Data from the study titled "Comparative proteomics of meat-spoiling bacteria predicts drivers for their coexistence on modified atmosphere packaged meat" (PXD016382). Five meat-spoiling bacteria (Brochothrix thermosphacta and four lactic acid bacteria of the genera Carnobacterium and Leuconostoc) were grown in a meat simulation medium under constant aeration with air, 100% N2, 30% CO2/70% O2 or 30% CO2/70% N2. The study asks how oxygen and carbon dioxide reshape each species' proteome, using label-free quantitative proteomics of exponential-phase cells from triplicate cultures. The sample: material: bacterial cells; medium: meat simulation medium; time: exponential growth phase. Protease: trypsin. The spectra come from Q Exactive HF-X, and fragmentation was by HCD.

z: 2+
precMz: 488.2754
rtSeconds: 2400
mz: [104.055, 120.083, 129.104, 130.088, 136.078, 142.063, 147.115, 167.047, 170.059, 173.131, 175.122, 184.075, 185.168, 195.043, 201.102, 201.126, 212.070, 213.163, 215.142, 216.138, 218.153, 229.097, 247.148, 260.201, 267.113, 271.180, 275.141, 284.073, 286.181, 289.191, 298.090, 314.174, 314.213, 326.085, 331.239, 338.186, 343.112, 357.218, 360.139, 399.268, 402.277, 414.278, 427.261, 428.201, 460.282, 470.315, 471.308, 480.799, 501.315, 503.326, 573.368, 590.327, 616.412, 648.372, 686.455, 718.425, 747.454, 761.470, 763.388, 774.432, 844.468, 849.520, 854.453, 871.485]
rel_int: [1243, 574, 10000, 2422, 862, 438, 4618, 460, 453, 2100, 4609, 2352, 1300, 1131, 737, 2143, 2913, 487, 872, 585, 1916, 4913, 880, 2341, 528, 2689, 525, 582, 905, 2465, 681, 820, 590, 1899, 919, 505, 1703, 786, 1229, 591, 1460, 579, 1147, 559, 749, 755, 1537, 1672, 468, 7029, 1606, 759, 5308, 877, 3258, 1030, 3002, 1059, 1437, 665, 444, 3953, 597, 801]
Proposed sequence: NNMITLAAK
Reliability: confident
PTMs: none
Elemental formula: C41H74N12O13S
Precursor error: +14.7 ppm
Intensity explained: 55%
Precursor neutral mass: 974.536 Da
What each peak is:
129.104,y1-H2O+
503.326,y5+
616.412,y6+
229.097,b2+
147.115,y1+
747.454,y7+
212.070,b2-NH3+
271.180,y3-H2O+
289.191,y3+
130.088,y1-NH3+
201.126,y2-NH3+
218.153,y2+
343.112,b3-NH3+
402.277,y4+
104.055,Imm-M
360.139,b3+
286.181,int(TLA)
215.142,int(IT)
357.218,int(TLAA)
201.102,a2+
399.268,int(ITLA)
844.468,y8-NH3+